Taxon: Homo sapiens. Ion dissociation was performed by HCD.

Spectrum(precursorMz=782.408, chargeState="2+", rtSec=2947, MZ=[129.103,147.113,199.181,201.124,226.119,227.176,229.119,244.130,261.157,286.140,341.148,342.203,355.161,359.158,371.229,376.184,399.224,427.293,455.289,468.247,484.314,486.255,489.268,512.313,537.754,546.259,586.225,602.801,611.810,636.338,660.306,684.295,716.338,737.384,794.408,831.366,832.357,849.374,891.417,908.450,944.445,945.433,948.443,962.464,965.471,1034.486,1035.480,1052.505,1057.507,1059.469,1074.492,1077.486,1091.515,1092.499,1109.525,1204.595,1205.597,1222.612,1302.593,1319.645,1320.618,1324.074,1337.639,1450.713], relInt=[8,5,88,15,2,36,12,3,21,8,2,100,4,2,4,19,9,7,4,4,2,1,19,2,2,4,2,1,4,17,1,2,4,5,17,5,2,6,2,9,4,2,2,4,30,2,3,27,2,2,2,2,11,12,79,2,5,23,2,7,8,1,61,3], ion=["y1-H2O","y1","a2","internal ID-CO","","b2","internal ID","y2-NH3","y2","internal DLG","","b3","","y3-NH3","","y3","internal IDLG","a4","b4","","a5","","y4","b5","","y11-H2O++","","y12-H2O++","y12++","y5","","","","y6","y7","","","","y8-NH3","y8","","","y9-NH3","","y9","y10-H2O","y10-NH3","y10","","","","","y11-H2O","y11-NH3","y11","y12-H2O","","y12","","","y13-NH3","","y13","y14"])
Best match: IIDLGSGNGTFLN[Deamidated]NK - probable, 95%
Mods: deamidation on N13 | Formula: C68H110N18O24 | Theoretical neutral mass: 1562.7940 Da | Explained intensity: 90% | Neutral mass: 1562.801 Da | Residues the ladder does not order: none